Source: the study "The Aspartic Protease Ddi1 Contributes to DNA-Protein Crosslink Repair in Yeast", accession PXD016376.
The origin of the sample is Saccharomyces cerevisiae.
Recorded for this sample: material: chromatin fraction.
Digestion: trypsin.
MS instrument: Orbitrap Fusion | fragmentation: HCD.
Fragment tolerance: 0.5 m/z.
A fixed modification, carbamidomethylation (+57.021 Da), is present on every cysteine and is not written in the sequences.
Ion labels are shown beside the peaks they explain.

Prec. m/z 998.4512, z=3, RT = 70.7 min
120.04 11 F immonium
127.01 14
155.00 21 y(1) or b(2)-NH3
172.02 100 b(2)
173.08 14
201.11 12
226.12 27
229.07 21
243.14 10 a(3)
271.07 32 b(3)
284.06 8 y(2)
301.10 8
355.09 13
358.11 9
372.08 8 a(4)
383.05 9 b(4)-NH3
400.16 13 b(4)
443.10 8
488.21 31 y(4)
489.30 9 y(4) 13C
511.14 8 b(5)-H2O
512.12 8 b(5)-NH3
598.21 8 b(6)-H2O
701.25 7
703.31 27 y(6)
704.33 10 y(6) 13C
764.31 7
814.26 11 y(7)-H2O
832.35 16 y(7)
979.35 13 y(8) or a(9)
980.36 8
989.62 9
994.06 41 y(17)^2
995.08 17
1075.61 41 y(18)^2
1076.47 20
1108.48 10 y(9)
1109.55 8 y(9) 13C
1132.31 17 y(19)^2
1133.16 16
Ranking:
1) GNVEESDLYGIDHDLIDEFESQGFEK(+8): 99%
Modifications: a heavy SILAC label on K26 | Chemical formula: C124[13C]6H189N29[15N]2O50 | Precursor mass error: -0.8 ppm | Share of listed intensity explained: 69% | Backbone bonds with an ion: 11 of 25 | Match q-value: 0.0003 | From protein: Ubiquitin-conjugating enzyme E2 1 (UBC1, P21734) | Neutral mass: 2992.332 Da | Residues the ladder does not order: G1-N2, E5-D7, G10-D17, E18-F19, S21-Q22, G23-F24, E25-K26